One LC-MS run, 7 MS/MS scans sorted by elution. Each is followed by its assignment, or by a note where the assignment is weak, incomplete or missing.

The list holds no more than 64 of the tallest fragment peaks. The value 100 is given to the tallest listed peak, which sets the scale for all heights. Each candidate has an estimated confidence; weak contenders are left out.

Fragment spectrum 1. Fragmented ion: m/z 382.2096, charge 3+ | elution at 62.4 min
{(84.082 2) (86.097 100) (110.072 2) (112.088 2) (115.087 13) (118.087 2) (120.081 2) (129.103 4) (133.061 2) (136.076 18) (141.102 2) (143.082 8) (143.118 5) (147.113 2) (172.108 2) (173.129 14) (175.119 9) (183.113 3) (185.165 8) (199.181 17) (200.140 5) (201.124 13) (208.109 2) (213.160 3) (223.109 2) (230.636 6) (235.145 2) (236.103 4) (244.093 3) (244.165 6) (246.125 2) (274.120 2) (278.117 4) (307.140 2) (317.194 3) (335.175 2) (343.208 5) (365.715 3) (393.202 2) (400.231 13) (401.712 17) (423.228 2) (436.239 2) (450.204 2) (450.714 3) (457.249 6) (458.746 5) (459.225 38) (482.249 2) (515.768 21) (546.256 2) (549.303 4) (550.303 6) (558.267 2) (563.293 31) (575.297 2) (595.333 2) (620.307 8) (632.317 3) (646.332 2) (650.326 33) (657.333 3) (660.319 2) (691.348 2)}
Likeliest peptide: LIDQVDRER picked at isotope +1 - 0.99
PTMs: none
Interpreted peaks:
{(84.082 2)[?] (86.097 100)[L/I immonium] (110.072 2)[?] (112.088 2)[R-17 immonium] (115.087 13)[?] (118.087 2)[?] (120.081 2)[?] (129.103 4)[?] (133.061 2)[?] (136.076 18)[?] (141.102 2)[?] (143.082 8)[?] (143.118 5)[?] (147.113 2)[?] (172.108 2)[?] (173.129 14)[?] (175.119 9)[y1] (183.113 3)[?] (185.165 8)[?] (199.181 17)[a2] (200.140 5)[?] (201.124 13)[?] (208.109 2)[?] (213.160 3)[?] (223.109 2)[?] (230.636 6)[y3^2+] (235.145 2)[?] (236.103 4)[?] (244.093 3)[int DQ] (244.165 6)[?] (246.125 2)[?] (274.120 2)[?] (278.117 4)[?] (307.140 2)[?] (317.194 3)[?] (335.175 2)[?] (343.208 5)[?] (365.715 3)[?] (393.202 2)[y6-17^2+] (400.231 13)[?] (401.712 17)[y6^2+] (423.228 2)[?] (436.239 2)[?] (450.204 2)[?] (450.714 3)[y7-17^2+] (457.249 6)[?] (458.746 5)[?] (459.225 38)[y7^2+] (482.249 2)[?] (515.768 21)[y8^2+] (546.256 2)[?] (549.303 4)[?] (550.303 6)[?] (558.267 2)[y4-17] (563.293 31)[?] (575.297 2)[?] (595.333 2)[?] (620.307 8)[?] (632.317 3)[?] (646.332 2)[?] (650.326 33)[?] (657.333 3)[y5-17] (660.319 2)[?] (691.348 2)[?]}

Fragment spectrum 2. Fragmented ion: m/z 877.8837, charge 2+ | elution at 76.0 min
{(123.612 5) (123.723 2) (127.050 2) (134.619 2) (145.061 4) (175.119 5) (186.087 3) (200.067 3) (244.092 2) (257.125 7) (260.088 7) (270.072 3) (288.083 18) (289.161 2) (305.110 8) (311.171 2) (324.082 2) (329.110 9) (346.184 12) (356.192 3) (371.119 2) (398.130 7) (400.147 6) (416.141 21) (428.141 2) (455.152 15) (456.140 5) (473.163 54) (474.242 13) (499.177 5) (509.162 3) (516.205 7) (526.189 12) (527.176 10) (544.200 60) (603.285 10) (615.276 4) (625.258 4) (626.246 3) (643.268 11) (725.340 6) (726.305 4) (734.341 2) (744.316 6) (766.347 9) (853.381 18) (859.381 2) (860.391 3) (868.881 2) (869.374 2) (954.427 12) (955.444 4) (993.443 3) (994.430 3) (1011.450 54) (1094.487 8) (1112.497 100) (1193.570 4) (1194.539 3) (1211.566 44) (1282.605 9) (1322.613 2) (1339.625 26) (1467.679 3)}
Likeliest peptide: DD[Carbamidomethyl]QGAVTGTSYEQGNR - 0.35 or D[Carbamidomethyl]DQGAVTGTSYEQGNR - 0.30 or [Carbamidomethyl]-DDQGAVTGTSYEQGNR - 0.05
Interpreted peaks (best match):
{(123.612 5)[?] (123.723 2)[?] (127.050 2)[?] (134.619 2)[?] (145.061 4)[?] (175.119 5)[y1] (186.087 3)[int QG] (200.067 3)[?] (244.092 2)[?] (257.125 7)[int QGA] (260.088 7)[a2] (270.072 3)[b2-18] (288.083 18)[b2] (289.161 2)[y2] (305.110 8)[?] (311.171 2)[?] (324.082 2)[?] (329.110 9)[?] (346.184 12)[y3] (356.192 3)[int QGAV] (371.119 2)[?] (398.130 7)[b3-18] (400.147 6)[?] (416.141 21)[b3] (428.141 2)[?] (455.152 15)[b4-18] (456.140 5)[b4-17] (473.163 54)[b4] (474.242 13)[y4] (499.177 5)[?] (509.162 3)[?] (516.205 7)[a5] (526.189 12)[b5-18] (527.176 10)[b5-17] (544.200 60)[b5] (603.285 10)[y5] (615.276 4)[a6] (625.258 4)[b6-18] (626.246 3)[b6-17] (643.268 11)[b6] (725.340 6)[y14-18^2+] (726.305 4)[b7-18] (734.341 2)[y14^2+] (744.316 6)[b7] (766.347 9)[y6] (853.381 18)[y7] (859.381 2)[?] (860.391 3)[?] (868.881 2)[p-18^2+] (869.374 2)[p-17^2+] (954.427 12)[y8] (955.444 4)[?] (993.443 3)[y9-18] (994.430 3)[y9-17] (1011.450 54)[y9] (1094.487 8)[y10-18] (1112.497 100)[y10] (1193.570 4)[?] (1194.539 3)[y11-17] (1211.566 44)[y11] (1282.605 9)[y12] (1322.613 2)[?] (1339.625 26)[y13] (1467.679 3)[y14]}

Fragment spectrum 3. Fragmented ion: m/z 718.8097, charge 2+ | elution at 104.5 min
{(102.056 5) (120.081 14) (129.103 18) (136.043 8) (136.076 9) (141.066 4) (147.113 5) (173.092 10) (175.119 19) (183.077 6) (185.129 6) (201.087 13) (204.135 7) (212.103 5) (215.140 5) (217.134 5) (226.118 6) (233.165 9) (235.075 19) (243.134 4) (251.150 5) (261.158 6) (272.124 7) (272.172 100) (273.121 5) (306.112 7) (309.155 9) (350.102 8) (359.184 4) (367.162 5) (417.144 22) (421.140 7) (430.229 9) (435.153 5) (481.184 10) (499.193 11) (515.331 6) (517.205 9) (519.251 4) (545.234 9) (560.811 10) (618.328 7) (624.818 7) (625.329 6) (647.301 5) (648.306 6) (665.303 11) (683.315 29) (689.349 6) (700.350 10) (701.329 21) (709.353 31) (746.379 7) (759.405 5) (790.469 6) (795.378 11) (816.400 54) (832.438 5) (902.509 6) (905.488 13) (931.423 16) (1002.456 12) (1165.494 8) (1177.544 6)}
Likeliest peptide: EAAM[Dioxidation]ADPANFDPR - 0.90
PTMs: dioxidation on M4
Interpreted peaks:
{(102.056 5)[a1] (120.081 14)[F immonium] (129.103 18)[?] (136.043 8)[?] (136.076 9)[?] (141.066 4)[?] (147.113 5)[?] (173.092 10)[a2] (175.119 19)[y1] (183.077 6)[b2-18] (185.129 6)[?] (201.087 13)[b2] (204.135 7)[?] (212.103 5)[?] (215.140 5)[?] (217.134 5)[?] (226.118 6)[?] (233.165 9)[?] (235.075 19)[int AM[Dioxidation]] (243.134 4)[?] (251.150 5)[?] (261.158 6)[?] (272.124 7)[b3] (272.172 100)[y2] (273.121 5)[?] (306.112 7)[int AAM[Dioxidation]] (309.155 9)[?] (350.102 8)[int M[Dioxidation]AD] (359.184 4)[?] (367.162 5)[?] (417.144 22)[b4-18] (421.140 7)[int AM[Dioxidation]AD] (430.229 9)[?] (435.153 5)[b4] (481.184 10)[?] (499.193 11)[?] (515.331 6)[?] (517.205 9)[?] (519.251 4)[?] (545.234 9)[int PANFD] (560.811 10)[?] (618.328 7)[?] (624.818 7)[?] (625.329 6)[?] (647.301 5)[?] (648.306 6)[y5] (665.303 11)[?] (683.315 29)[?] (689.349 6)[?] (700.350 10)[?] (701.329 21)[y6-18] (709.353 31)[?] (746.379 7)[?] (759.405 5)[?] (790.469 6)[?] (795.378 11)[?] (816.400 54)[y7] (832.438 5)[?] (902.509 6)[?] (905.488 13)[?] (931.423 16)[y8] (1002.456 12)[y9] (1165.494 8)[y10] (1177.544 6)[?]}

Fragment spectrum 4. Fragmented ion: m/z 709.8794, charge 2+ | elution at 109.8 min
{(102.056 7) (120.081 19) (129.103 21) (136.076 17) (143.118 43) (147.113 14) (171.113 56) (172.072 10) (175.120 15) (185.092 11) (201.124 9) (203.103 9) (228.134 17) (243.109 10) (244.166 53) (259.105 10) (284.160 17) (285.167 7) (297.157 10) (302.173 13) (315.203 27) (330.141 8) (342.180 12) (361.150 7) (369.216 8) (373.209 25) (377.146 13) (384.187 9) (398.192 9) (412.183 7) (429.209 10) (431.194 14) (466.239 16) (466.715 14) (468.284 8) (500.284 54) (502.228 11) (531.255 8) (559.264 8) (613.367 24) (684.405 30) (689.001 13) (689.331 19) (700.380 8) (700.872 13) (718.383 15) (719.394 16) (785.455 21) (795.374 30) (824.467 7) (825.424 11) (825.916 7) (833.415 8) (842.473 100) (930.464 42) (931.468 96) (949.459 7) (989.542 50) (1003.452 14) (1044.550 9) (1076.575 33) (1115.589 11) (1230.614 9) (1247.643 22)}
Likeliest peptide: TTVAPEM[Oxidation]KPTTPK picked at isotope +2 - 0.55
Interpreted peaks:
{(102.056 7)[E immonium] (120.081 19)[?] (129.103 21)[y1-18] (136.076 17)[?] (143.118 43)[?] (147.113 14)[y1] (171.113 56)[?] (172.072 10)[?] (175.120 15)[?] (185.092 11)[b2-18] (201.124 9)[?] (203.103 9)[b2] (228.134 17)[?] (243.109 10)[?] (244.166 53)[y2] (259.105 10)[?] (284.160 17)[b3-18] (285.167 7)[?] (297.157 10)[?] (302.173 13)[b3] (315.203 27)[?] (330.141 8)[?] (342.180 12)[?] (361.150 7)[?] (369.216 8)[?] (373.209 25)[b4] (377.146 13)[?] (384.187 9)[?] (398.192 9)[?] (412.183 7)[?] (429.209 10)[b8-17^2+] (431.194 14)[?] (466.239 16)[?] (466.715 14)[?] (468.284 8)[?] (500.284 54)[?] (502.228 11)[?] (531.255 8)[?] (559.264 8)[?] (613.367 24)[?] (684.405 30)[?] (689.001 13)[?] (689.331 19)[?] (700.380 8)[?] (700.872 13)[?] (718.383 15)[?] (719.394 16)[?] (785.455 21)[?] (795.374 30)[?] (824.467 7)[?] (825.424 11)[?] (825.916 7)[?] (833.415 8)[?] (842.473 100)[?] (930.464 42)[y8-17] (931.468 96)[y8-17 13C] (949.459 7)[?] (989.542 50)[?] (1003.452 14)[?] (1044.550 9)[y9] (1076.575 33)[?] (1115.589 11)[y10] (1230.614 9)[?] (1247.643 22)[?]}

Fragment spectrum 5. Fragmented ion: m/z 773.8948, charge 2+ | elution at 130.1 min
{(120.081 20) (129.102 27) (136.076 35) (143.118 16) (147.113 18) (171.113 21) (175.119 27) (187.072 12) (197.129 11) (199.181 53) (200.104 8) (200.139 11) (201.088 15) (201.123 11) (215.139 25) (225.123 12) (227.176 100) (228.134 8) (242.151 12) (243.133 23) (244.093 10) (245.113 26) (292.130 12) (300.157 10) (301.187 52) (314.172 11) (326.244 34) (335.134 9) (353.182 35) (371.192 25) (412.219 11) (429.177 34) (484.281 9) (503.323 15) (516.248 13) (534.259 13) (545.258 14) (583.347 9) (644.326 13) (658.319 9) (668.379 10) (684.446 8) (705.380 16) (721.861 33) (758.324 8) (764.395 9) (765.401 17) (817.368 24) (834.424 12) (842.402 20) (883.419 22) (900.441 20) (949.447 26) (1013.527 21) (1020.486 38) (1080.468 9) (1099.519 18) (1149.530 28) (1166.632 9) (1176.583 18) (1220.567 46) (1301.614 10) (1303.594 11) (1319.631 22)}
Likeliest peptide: unidentified

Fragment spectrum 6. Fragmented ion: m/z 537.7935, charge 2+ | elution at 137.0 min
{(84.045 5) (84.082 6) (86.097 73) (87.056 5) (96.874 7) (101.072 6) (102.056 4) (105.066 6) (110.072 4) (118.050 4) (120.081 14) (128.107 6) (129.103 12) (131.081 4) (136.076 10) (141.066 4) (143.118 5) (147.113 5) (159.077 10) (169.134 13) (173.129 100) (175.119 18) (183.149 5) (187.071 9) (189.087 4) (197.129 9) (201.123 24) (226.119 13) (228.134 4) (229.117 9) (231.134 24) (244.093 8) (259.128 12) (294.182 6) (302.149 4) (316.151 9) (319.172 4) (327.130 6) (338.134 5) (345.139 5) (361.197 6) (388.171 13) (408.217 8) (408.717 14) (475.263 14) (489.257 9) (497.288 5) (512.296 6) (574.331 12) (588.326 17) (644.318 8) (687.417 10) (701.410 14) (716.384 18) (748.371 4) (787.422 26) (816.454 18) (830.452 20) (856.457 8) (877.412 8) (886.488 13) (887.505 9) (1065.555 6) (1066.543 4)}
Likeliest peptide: GSVELVQWR picked at isotope +1 - 0.99
PTMs: none
Interpreted peaks:
{(84.045 5)[E-18 immonium] (84.082 6)[?] (86.097 73)[L/I immonium] (87.056 5)[?] (96.874 7)[?] (101.072 6)[Q immonium] (102.056 4)[E immonium] (105.066 6)[?] (110.072 4)[?] (118.050 4)[?] (120.081 14)[?] (128.107 6)[?] (129.103 12)[?] (131.081 4)[?] (136.076 10)[?] (141.066 4)[?] (143.118 5)[?] (147.113 5)[?] (159.077 10)[?] (169.134 13)[?] (173.129 100)[?] (175.119 18)[y1] (183.149 5)[?] (187.071 9)[?] (189.087 4)[?] (197.129 9)[?] (201.123 24)[?] (226.119 13)[b3-18] (228.134 4)[?] (229.117 9)[?] (231.134 24)[?] (244.093 8)[?] (259.128 12)[?] (294.182 6)[?] (302.149 4)[?] (316.151 9)[int SVE] (319.172 4)[?] (327.130 6)[?] (338.134 5)[?] (345.139 5)[?] (361.197 6)[y2] (388.171 13)[?] (408.217 8)[?] (408.717 14)[?] (475.263 14)[?] (489.257 9)[y3] (497.288 5)[?] (512.296 6)[?] (574.331 12)[?] (588.326 17)[y4] (644.318 8)[?] (687.417 10)[?] (701.410 14)[y5] (716.384 18)[?] (748.371 4)[?] (787.422 26)[?] (816.454 18)[?] (830.452 20)[y6] (856.457 8)[?] (877.412 8)[?] (886.488 13)[?] (887.505 9)[?] (1065.555 6)[?] (1066.543 4)[?]}

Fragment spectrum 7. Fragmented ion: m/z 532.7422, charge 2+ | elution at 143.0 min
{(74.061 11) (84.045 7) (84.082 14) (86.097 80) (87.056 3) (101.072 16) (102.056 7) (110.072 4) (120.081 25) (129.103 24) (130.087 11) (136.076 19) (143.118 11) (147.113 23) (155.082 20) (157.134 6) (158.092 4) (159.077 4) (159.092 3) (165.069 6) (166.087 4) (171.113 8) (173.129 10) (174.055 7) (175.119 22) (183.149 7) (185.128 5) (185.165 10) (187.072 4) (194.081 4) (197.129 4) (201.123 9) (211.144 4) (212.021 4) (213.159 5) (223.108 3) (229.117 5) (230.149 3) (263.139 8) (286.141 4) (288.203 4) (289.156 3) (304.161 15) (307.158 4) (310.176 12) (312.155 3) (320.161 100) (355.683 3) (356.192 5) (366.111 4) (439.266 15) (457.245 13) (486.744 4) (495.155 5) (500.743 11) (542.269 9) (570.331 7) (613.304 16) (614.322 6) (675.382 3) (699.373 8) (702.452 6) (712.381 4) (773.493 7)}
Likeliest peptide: M[Oxidation]W[Dioxidation]EIFYK - 0.75
Interpreted peaks:
{(74.061 11)[?] (84.045 7)[E-18 immonium] (84.082 14)[K-17 immonium] (86.097 80)[L/I immonium] (87.056 3)[?] (101.072 16)[?] (102.056 7)[E immonium] (110.072 4)[?] (120.081 25)[F immonium] (129.103 24)[y1-18] (130.087 11)[y1-17] (136.076 19)[Y immonium] (143.118 11)[?] (147.113 23)[y1] (155.082 20)[?] (157.134 6)[?] (158.092 4)[?] (159.077 4)[?] (159.092 3)[W immonium] (165.069 6)[?] (166.087 4)[?] (171.113 8)[?] (173.129 10)[?] (174.055 7)[?] (175.119 22)[?] (183.149 7)[?] (185.128 5)[?] (185.165 10)[?] (187.072 4)[?] (194.081 4)[?] (197.129 4)[?] (201.123 9)[?] (211.144 4)[?] (212.021 4)[?] (213.159 5)[?] (223.108 3)[?] (229.117 5)[?] (230.149 3)[?] (263.139 8)[?] (286.141 4)[?] (288.203 4)[?] (289.156 3)[?] (304.161 15)[?] (307.158 4)[?] (310.176 12)[y2] (312.155 3)[?] (320.161 100)[?] (355.683 3)[?] (356.192 5)[?] (366.111 4)[b2] (439.266 15)[?] (457.245 13)[y3] (486.744 4)[?] (495.155 5)[b3] (500.743 11)[p-64^2+] (542.269 9)[?] (570.331 7)[y4] (613.304 16)[?] (614.322 6)[?] (675.382 3)[?] (699.373 8)[y5] (702.452 6)[?] (712.381 4)[?] (773.493 7)[?]}

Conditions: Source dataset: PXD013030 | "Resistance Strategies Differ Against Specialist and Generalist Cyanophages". The study examines how naturally resistant marine Synechococcus cyanobacteria resist infection by specialist and generalist cyanophages, and whether resistance acts outside the cell (blocking entry) or inside it (arrest during infection). Proteomics was run on cyanobacterial cultures infected with cyanophages, plus an uninfected culture. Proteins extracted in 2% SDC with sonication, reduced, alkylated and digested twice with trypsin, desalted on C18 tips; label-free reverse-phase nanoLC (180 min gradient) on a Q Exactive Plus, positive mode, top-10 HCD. Conditions of this sample: organism: Synechococcus; treatment: cyanophage infection. Cleaved with trypsin. The data were collected using HCD fragmentation.